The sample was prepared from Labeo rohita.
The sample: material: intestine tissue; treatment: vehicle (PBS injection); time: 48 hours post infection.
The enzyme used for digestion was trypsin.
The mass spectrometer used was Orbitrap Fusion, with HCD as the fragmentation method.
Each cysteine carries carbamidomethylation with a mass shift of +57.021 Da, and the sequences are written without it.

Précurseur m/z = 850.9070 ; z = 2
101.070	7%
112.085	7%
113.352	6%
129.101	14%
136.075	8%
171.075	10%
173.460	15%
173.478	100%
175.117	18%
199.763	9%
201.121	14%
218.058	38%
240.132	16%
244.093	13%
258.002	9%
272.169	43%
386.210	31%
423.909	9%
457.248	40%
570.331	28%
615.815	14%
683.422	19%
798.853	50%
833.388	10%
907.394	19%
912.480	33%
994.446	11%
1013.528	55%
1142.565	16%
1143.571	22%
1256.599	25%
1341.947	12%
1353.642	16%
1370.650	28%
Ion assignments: 1013.528 = y9 | 272.169 = y2 | 457.248 = y4 | 218.058 = b2 | 912.480 = y8 | 386.210 = y3 | 1370.650 = y12 | 570.331 = y5 | 1256.599 = y11 | 1143.571 = y10 iso1 | 683.422 = y6 | 175.117 = y1 | 1142.565 = y10 | 1353.642 = y12-NH3 | 244.093 = int(NE) | 112.085 = imm R-NH3
Possible peptides:
1. GCLNNETNDLLANPR (confident, 99%)
Molecular formula: C68H113N23O26S | Calculated mass: 1699.7948 Da | Precursor mass error: +2.7 ppm | Matched intensity: 56% | Bonds covered: 12 of 14 | Protein match: Epiplakin-like protein (ROHU_003980, A0A498NQT4) | Protein positions: 1371-1385 | Protein's organism: Labeo rohita | Measured neutral mass: 1699.799 Da